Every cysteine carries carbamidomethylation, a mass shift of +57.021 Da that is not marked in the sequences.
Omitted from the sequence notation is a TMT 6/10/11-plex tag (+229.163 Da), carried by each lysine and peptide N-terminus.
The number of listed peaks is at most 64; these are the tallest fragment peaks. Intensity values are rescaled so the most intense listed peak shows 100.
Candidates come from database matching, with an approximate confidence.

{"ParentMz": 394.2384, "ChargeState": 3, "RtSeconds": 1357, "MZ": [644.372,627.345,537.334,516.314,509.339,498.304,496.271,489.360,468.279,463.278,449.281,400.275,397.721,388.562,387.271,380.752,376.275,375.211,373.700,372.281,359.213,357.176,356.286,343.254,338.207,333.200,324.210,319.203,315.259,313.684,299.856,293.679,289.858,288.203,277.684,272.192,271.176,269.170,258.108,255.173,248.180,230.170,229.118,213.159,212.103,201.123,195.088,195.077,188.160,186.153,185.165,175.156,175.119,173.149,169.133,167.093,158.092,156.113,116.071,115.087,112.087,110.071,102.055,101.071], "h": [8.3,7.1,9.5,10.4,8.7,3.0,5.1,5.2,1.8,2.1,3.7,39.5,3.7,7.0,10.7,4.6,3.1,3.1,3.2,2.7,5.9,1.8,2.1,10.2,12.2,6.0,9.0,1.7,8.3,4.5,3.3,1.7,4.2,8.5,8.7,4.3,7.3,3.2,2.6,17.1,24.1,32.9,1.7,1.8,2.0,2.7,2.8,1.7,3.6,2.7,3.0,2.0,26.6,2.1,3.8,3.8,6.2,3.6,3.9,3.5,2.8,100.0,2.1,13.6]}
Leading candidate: IGHQEVIR (firm, 99%)
Modifications: only the fixed ones; Elemental formula: C49[13C]4H90N15[15N]O14; Theoretical neutral mass: 1179.6927 Da; Share of listed intensity explained: 70%; Cleavages seen: 7 of 7; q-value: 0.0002; Taxon: Oreochromis niloticus; Observed mass: 1179.693 Da
Marked peaks:
mz,ion
110.071,immonium H
400.275,b(2)+
230.170,cleaved tag
175.119,y(1)+
101.071,immonium Q
387.271,y(3)+
516.314,y(4)+
343.254,b(1)+
537.334,b(3)+
509.339,a(3)+
288.203,y(2)+
315.259,a(1)+
644.372,y(5)+
271.176,y(2)-NH3+
627.345,y(5)-NH3+
388.562,precursor-NH3+++
158.092,y(1)-NH3+
333.200,b(4)++
313.684,y(5)-H2O++
167.093,GH-CO internal
397.721,b(5)++
269.170,b(3)++
185.165,VI-CO internal
498.304,y(4)-H2O+
195.088,GH internal
112.087,immonium R-NH3
372.281,a(2)+
201.123,EV-CO internal
258.108,QE internal
102.055,immonium E
213.159,VI internal
357.176,QEV internal
229.118,EV internal

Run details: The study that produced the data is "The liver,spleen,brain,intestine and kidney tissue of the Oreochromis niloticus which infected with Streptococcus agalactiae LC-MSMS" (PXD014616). Taxonomy: Oreochromis niloticus niloticus. Experimental condition: fraction: 10. Protease for the digest: trypsin. The mass spectrometer used was Q Exactive, with HCD as the fragmentation method.